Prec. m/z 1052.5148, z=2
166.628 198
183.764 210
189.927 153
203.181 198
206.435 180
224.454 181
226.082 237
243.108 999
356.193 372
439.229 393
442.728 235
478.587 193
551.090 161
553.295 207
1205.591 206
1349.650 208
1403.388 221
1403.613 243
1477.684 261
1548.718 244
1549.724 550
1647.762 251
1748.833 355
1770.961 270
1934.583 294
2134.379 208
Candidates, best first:
- NQLTVAEAEYFDAVYKDK [probable]
Molecular formula: C95H142N22O32
Theoretical neutral mass: 2103.0161 Da
Matched intensity: 42%
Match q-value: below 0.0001
Protein match: Sulfotransferase (LOC127373582, A0A8C4HRN8)
Location: 259-276
Precursor neutral mass: 2103.015 Da
Order taken from the database: N1-Q2, T4-V5, E7-V14, Y15-K18
Peak identities:
  226.08 b2-NH3
  243.11 b2
  356.19 b3
  439.23 b4-H2O
  553.30 y4
  1477.68 y12
  1548.72 y13
  1748.83 y15

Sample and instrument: Biological source: Dicentrarchus labrax. Sample conditions: material: liver; time: 85 days of feeding. The proteins underwent trypsin digestion. The spectra were recorded on Q Exactive.